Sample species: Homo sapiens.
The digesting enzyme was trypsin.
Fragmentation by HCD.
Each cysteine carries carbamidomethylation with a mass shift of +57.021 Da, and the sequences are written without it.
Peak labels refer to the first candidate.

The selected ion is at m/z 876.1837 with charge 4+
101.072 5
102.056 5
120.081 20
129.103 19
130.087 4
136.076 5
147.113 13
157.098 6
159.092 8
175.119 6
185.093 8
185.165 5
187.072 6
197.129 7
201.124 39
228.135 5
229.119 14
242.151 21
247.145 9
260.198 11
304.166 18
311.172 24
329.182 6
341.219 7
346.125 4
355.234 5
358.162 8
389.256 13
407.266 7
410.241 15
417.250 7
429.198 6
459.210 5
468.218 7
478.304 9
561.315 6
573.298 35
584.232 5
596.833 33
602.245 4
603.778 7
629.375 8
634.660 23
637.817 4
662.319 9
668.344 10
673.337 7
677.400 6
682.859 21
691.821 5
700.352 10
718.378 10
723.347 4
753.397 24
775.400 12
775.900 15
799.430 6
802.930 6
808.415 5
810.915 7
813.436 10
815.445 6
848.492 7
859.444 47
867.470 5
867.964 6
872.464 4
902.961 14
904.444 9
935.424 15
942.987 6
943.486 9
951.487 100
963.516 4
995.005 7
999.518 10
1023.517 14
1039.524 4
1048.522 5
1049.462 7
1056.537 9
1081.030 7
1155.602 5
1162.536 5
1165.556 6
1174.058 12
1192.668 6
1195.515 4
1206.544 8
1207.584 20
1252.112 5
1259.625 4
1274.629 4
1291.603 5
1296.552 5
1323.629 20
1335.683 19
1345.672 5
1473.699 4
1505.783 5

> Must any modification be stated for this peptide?
The answer is no.

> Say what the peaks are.
y19²⁺ (951.487); y17²⁺ (859.444); internal LS (201.124); y17³⁺ (573.298); y11²⁺ (596.833); y19³⁺ (634.660); b3 (242.151); y13²⁺ (682.859); immonium F (120.081); internal GV-CO (129.103); y15²⁺ isotope (775.900); y18²⁺ (902.961); y21²⁺ (1023.517); y15²⁺ (775.400); y24²⁺ (1174.058); b7 (700.352); b8 (813.436); y14²⁺ (718.378); b9 (999.518); b10 (1056.537); immonium W (159.092); internal SP (185.093); y16²⁺ (810.915); y22²⁺ (1081.030); y20²⁺ (995.005); y1 (175.119); internal GE (187.072); y11 (1192.668); internal GV (157.098); y10²⁺ (561.315); y24-NH3²⁺ (1165.556); b4 (355.234); y26²⁺ (1252.112); immonium E (102.056); internal LSEE (459.210); b11 (1155.602); internal SEE (346.125)

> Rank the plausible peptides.
AAVLSEELWGVGEDGSPSPANAGDAPTFPRPPGPR
ID confidence: 99%

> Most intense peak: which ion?
m/z 951.487 corresponds to y19²⁺, i.e. the last 19 residues (PSPANAGDAPTFPRPPGPR), charge 2+.